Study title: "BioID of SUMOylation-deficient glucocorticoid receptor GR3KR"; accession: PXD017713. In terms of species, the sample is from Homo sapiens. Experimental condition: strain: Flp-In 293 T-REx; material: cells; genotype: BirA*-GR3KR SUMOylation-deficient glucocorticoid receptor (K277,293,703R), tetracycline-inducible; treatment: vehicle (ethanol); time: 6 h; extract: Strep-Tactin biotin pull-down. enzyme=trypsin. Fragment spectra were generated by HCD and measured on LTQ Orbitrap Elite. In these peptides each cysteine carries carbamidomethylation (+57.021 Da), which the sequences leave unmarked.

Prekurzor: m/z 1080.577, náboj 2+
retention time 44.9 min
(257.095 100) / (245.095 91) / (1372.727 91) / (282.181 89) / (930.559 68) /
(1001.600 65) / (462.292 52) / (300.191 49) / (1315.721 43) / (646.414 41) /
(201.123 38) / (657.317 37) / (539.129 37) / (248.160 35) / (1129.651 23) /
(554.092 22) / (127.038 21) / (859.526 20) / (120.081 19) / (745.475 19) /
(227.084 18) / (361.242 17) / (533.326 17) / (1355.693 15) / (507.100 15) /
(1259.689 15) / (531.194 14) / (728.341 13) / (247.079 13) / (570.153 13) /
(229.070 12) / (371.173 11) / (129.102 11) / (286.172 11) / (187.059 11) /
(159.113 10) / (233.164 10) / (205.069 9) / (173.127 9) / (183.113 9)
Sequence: NARISVM[Oxidation]GGEQAANVLATITK
Estimated confidence: confident, 99%
Molecular formula: C90H158N28O31S; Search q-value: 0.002; Protein match: Methylcrotonoyl-CoA carboxylase beta chain, mitochondrial (MCCC2, Q9HCC0); Position in protein: 467-487; Taxon: Homo sapiens; Specificity: one end was not made by the enzyme; Residues whose order the peaks leave open: N1-M7, G9-E10, T20-K21
Ion assignments:
y_14: 1372.727
int ISV-H2O: 282.181
y_9: 930.559
y_10: 1001.600
y_4: 462.292
int ISV: 300.191
y_13: 1315.721
y_6: 646.414
int IS: 201.123
y_2: 248.160
y_11: 1129.651
y_8: 859.526
y_7: 745.475
y_3: 361.242
y_5: 533.326
y_14-NH3: 1355.693
y_1-H2O: 129.102
int IS-CO: 173.127
int IS-H2O: 183.113